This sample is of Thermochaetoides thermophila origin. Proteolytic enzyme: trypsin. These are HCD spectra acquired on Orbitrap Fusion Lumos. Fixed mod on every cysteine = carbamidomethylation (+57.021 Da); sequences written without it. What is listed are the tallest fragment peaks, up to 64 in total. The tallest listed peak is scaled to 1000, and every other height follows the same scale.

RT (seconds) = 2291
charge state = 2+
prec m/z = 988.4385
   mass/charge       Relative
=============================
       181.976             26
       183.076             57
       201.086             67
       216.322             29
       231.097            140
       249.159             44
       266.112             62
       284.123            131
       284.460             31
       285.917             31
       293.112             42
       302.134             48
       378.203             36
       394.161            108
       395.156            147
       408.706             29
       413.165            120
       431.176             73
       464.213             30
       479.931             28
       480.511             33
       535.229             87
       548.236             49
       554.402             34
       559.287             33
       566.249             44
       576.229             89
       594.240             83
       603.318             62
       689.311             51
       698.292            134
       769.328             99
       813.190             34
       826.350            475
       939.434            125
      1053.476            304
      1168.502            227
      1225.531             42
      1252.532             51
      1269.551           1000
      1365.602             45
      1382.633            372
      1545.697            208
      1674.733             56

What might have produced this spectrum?
EATEYITDNLGAYCAER
P(correct): 99%

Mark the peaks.
535.229 -> y4; 698.292 -> y5; 769.328 -> y6; 826.350 -> y7; 939.434 -> y8; 1053.476 -> y9; 1168.502 -> y10; 1269.551 -> y11; 1382.633 -> y12; 1545.697 -> y13; 1674.733 -> y14; 201.086 -> b2; 302.134 -> b3; 431.176 -> b4; 594.240 -> b5; 1252.532 -> y11-NH3; 1365.602 -> y12-NH3; 183.076 -> b2-H2O; 284.123 -> b3-H2O; 413.165 -> b4-H2O; 576.229 -> b5-H2O; 689.311 -> b6-H2O; 566.249 -> a5; 231.097 -> internal TE; 293.112 -> internal EY; 378.203 -> internal YIT; 394.161 -> internal TEY